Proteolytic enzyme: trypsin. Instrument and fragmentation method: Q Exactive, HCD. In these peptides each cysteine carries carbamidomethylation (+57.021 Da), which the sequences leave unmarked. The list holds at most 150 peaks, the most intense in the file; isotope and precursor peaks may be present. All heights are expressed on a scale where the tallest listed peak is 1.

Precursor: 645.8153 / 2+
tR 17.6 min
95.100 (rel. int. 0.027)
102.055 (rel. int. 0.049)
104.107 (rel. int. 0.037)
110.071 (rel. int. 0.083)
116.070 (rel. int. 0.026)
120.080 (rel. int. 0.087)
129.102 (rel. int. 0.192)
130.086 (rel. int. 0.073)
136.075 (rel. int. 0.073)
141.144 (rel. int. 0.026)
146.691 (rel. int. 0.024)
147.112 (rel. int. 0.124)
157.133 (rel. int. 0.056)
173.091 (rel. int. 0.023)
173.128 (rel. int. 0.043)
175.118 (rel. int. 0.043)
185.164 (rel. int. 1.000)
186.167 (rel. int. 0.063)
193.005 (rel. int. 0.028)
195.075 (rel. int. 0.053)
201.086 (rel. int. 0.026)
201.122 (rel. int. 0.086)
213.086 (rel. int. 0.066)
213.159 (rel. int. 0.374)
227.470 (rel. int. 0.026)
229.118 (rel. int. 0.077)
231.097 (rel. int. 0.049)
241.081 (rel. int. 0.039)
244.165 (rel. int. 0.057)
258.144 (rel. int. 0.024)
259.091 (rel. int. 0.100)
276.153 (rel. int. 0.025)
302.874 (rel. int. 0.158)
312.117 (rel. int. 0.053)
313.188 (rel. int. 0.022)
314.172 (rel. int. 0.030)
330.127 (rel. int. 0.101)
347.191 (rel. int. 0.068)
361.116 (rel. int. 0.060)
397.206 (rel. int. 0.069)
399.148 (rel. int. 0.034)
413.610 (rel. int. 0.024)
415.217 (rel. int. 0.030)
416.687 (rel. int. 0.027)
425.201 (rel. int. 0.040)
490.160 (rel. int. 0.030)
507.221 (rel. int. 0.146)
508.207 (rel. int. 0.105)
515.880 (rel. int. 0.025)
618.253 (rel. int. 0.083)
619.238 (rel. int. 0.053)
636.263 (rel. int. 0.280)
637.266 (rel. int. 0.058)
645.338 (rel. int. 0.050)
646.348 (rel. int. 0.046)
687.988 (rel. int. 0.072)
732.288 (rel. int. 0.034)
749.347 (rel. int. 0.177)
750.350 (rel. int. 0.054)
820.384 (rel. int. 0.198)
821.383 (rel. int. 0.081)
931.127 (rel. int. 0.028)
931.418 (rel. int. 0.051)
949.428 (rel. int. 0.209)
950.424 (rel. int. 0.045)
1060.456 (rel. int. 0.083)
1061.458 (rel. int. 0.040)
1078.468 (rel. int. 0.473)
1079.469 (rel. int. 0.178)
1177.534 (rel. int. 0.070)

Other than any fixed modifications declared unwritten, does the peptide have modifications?
Yes: deamidation on Q7.

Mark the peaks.
102.055 imm. E | 129.102 y1-H2O | 130.086 y1-NH3 | 147.112 y1 | 173.091 int(EA-CO) | 185.164 a2 | 186.167 a2 isotope | 201.086 int(EA) | 201.122 int(VE-CO) | 213.159 b2 | 229.118 int(VE) | 231.097 int(EE-CO) | 241.081 int(EE-H2O) | 258.144 y2-H2O | 259.091 int(EE) | 276.153 y2 | 312.117 int(EEA-H2O) | 314.172 int(EAI) | 330.127 int(EEA) | 347.191 y3 | 361.116 int(Q[Deamidated]CA) | 490.160 int(Q[Deamidated]CAE) | 507.221 y4 | 618.253 y5-H2O | 619.238 y5-NH3 | 636.263 y5 | 637.266 y5 isotope | 749.347 y6 | 750.350 y6 isotope | 820.384 y7 | 821.383 y7 isotope | 931.418 y8-H2O | 949.428 y8 | 950.424 y8 isotope | 1060.456 y9-H2O | 1061.458 y9-H2O isotope | 1078.468 y9 | 1079.469 y9 isotope | 1177.534 y10

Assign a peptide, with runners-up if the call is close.
LVEEAIQ[Deamidated]CAEK - secure, 99%

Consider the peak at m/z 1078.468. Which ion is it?
At m/z 1078.468 the ion is y9, which denotes the last 9 residues (EEAIQCAEK), charge 1+.

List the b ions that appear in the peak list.
b2.

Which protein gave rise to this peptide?
Enoyl-CoA hydratase, mitochondrial (Echs1, Q8BH95), residues 218 to 228.

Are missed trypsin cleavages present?
No, none.